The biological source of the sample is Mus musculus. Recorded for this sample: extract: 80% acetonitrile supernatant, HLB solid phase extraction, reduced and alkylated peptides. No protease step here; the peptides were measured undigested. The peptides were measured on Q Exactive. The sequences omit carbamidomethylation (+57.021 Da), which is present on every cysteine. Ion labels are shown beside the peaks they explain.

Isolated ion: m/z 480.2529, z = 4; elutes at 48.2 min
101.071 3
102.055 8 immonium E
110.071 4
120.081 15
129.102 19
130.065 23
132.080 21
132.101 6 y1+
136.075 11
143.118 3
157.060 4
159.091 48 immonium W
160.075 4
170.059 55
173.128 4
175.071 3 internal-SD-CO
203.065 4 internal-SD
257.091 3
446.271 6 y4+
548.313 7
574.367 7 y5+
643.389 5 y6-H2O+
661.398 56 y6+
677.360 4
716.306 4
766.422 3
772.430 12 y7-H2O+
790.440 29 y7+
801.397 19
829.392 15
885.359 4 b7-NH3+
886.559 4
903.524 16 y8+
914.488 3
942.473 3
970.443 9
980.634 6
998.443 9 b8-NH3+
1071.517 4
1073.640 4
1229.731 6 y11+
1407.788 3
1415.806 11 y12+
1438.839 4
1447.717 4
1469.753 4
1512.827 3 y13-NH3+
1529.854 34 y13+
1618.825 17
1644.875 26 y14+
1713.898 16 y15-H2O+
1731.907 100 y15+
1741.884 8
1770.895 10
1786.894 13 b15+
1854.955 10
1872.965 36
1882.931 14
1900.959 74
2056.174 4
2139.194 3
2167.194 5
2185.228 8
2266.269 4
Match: WSDNWRGIIESKRASL - confident
Calculated mass: 1916.9857 Da; Mass error: -1.7 ppm; Share of listed intensity explained: 48%; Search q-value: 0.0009; Precursor neutral mass: 1916.982 Da; Stretches of unproven order: R6-I8, R13-S15